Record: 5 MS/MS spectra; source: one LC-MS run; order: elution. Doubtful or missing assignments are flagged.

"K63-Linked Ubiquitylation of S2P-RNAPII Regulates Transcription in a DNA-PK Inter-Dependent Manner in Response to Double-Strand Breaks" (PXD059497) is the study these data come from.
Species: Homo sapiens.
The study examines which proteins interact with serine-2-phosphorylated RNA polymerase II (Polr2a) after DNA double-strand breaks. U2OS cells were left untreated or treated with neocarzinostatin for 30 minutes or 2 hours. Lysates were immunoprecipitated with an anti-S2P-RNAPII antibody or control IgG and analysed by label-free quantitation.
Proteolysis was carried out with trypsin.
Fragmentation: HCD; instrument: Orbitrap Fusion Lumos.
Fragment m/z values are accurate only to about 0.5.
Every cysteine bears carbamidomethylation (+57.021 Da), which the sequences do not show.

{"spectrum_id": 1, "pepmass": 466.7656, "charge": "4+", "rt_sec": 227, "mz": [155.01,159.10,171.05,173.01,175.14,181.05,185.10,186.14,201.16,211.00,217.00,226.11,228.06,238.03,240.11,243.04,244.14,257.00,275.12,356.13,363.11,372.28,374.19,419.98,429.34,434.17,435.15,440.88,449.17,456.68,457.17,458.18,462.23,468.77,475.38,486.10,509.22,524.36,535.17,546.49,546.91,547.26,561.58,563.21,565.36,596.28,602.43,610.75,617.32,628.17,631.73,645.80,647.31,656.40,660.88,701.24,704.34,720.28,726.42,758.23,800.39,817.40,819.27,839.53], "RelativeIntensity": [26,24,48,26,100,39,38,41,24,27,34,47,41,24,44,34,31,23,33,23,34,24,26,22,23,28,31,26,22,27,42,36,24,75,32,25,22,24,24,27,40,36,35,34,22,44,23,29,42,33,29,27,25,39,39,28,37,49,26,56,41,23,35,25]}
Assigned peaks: b2 at 171.05, y2 at 275.12, b7^2+ at 372.28, y3 at 374.19, y9^2+ at 468.77, y4 at 475.38, b5-H2O at 509.22, y11^2+ at 561.58, b13^2+ at 645.80, b6 at 656.40, b7-NH3 at 726.42, b8 at 800.39, y8 at 839.53
Putative IDs: {"AVAREESGKPGAHVTVKK": "confident"}
Modifications: none | Measured neutral mass: 1863.033 Da | Order not fixed by the main ion series: A1-V2, A3-E6, G11-H13

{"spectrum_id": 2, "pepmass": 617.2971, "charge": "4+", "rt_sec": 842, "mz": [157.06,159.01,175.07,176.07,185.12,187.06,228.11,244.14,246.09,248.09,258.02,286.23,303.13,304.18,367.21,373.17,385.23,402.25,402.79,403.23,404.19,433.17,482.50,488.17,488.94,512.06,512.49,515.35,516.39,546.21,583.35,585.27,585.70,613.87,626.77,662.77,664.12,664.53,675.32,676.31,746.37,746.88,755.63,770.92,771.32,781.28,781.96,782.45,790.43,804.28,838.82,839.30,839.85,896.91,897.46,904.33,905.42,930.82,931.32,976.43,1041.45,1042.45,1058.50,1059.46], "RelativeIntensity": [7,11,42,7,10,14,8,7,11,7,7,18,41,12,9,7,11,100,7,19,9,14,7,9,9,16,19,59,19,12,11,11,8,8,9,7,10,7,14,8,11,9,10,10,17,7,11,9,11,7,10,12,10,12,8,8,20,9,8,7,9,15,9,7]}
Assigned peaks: y1-H2O at 157.06, y1 at 175.07, y2 at 303.13, y3-NH3 at 385.23, y3 at 402.25, b3 at 433.17, y8^2+ at 488.94, y4 at 515.35, y4 13C at 516.39, b4 at 546.21, b9^2+ at 585.27, b10^2+ at 613.87, b11^2+ at 664.53, y5 at 675.32, y5 13C at 676.31, b13^2+ at 781.28, y13^2+ at 781.96, y6 at 790.43, b14^2+ at 838.82, b15^2+ at 896.91, b7 at 904.33, y7 at 905.42, b8 at 1041.45
Putative IDs: {"FERLPCTHKGTYADDCLVQR": "confident"}
Modifications: only the fixed ones | Measured neutral mass: 2465.159 Da | Order not fixed by the main ion series: F1-R3, P5-T7

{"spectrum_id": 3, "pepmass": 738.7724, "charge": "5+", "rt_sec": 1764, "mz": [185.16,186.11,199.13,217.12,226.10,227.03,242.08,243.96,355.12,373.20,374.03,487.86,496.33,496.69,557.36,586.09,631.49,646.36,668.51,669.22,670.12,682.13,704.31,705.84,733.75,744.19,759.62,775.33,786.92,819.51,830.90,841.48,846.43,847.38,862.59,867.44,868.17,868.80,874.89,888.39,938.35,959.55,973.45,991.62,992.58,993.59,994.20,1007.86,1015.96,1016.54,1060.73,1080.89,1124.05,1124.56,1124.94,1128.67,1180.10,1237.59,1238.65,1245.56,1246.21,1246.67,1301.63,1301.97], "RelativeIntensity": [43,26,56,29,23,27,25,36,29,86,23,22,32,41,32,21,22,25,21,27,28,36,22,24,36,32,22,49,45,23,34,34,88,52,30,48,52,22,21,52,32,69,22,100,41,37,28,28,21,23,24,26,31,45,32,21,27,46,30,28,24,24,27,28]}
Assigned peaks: y3-H2O at 355.12, y3 at 373.20, y3 13C at 374.03, y9^2+ at 496.33, b6 at 557.36, b7 at 704.31, b8 at 775.33, b16^2+ or y21^3+ at 830.90, b9 at 846.43, b9 13C at 847.38, b10 or b18^2+ at 959.55, y9 at 991.62, y9 13C at 992.58, y17^2+ at 1015.96, y18^2+ at 1080.89, y19^2+ at 1124.05, y10 at 1128.67, y21^2+ at 1245.56
Putative IDs: {"TKGGNVFAALIQDQSEEEEEEEKHPPKPAKPEK": "probable"}
Modifications: none | Measured neutral mass: 3688.826 Da | Order not fixed by the main ion series: T1-V6, L10-Q12, D13-Q14, E17-K23, P25-K30, P31-K33

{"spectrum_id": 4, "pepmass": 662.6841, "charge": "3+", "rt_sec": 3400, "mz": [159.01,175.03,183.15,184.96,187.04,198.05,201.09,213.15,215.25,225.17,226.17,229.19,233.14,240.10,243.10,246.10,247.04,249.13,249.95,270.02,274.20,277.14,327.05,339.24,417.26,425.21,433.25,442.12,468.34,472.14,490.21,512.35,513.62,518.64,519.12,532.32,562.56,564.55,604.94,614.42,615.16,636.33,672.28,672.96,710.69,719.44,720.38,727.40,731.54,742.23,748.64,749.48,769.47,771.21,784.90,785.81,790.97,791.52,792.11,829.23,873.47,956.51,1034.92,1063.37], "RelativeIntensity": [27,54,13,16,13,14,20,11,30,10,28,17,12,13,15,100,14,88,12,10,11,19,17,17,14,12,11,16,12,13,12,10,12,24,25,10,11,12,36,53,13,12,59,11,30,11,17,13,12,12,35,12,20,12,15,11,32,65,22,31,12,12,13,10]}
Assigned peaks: a2 at 246.10, b2 at 274.20, b4-H2O at 472.14, b4 at 490.21, y5 at 614.42, y11^2+ at 636.33, y6 at 727.40, y13^2+ at 748.64, b8 at 873.47
Putative IDs: {"CITDPQTGLCLLPLKEK": "possible"}
Measured neutral mass: 1985.030 Da

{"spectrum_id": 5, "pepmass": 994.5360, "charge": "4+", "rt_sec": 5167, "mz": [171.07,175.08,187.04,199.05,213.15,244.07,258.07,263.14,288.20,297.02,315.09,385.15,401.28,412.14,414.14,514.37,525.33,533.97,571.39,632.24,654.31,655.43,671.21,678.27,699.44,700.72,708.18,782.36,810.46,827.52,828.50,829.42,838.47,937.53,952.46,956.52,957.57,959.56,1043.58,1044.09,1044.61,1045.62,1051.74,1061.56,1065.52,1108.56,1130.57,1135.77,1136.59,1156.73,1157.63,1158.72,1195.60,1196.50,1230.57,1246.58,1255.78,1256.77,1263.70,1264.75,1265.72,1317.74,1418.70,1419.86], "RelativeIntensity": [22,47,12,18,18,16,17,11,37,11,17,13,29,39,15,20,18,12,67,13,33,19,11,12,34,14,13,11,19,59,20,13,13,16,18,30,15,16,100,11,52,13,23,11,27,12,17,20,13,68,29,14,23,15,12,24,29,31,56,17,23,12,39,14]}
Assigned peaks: a2 at 171.07, y1 at 175.08, b2 at 199.05, y2 at 288.20, y3 at 401.28, y4 at 514.37, y5 at 571.39, y6 at 699.44, y7-NH3 at 810.46, y7 at 827.52, y7 13C at 828.50, y16^2+ at 937.53, y8 at 956.52, y8 13C at 957.57, y9 at 1043.58, b19^2+ at 1051.74, b20^2+ at 1108.56, b10 or b30^3+ at 1135.77, y10 at 1156.73, y10 13C at 1157.63, b11-NH3 at 1246.58, y11 at 1255.78, b11 at 1263.70, b11 13C at 1264.75, y12 at 1418.70, y12 13C at 1419.86
Putative IDs: {"VVKGEKSFFLQPGEQLEQGIQDVYVLSEQQGLLLR": "confident"}
Modifications: none | Measured neutral mass: 3974.115 Da | Order not fixed by the main ion series: K3-Q11, P12-G19, Q21-V23